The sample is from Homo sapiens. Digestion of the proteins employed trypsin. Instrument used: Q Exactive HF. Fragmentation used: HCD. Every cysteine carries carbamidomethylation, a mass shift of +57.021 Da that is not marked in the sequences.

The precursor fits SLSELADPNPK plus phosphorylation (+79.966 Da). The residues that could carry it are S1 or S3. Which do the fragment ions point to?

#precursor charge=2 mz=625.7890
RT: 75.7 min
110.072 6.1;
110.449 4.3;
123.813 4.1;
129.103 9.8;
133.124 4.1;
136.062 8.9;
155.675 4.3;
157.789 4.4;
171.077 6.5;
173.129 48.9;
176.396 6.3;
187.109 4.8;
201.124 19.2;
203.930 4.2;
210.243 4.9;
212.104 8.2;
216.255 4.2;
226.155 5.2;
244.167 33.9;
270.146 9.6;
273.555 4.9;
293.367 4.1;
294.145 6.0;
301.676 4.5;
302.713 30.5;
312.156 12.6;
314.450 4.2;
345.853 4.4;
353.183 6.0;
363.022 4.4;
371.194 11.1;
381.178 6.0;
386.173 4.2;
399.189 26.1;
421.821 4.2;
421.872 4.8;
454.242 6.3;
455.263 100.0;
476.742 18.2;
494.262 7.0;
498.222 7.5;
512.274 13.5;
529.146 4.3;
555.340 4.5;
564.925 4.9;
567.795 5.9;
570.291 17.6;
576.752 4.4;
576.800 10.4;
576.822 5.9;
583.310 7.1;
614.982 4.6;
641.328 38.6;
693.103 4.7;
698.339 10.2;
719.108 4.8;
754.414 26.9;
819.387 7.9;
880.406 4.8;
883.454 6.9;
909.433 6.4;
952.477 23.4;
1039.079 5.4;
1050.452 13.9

It is on S3, making the peptide SLS(ph)ELADPNPK. Modification at S3 explains b2 at 201.124 and y9 at 1050.452; modification at S1 does not.

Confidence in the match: 99%
Assignments: 129.103 y1-H2O | 173.129 a2 | 201.124 b2 | 212.104 int. PN | 226.155 y2-H2O | 244.167 y2 | 270.146 b3-H3PO4 | 399.189 b4-H3PO4 | 455.263 y4 | 476.742 y9-H3PO4²⁺ | 512.274 b5-H3PO4 | 570.291 y5 | 576.800 precursor-H3PO4²⁺ | 583.310 b6-H3PO4 | 641.328 y6 | 698.339 b7-H3PO4 | 754.414 y7 | 883.454 y8 | 909.433 b9-H3PO4 | 952.477 y9-H3PO4 | 1050.452 y9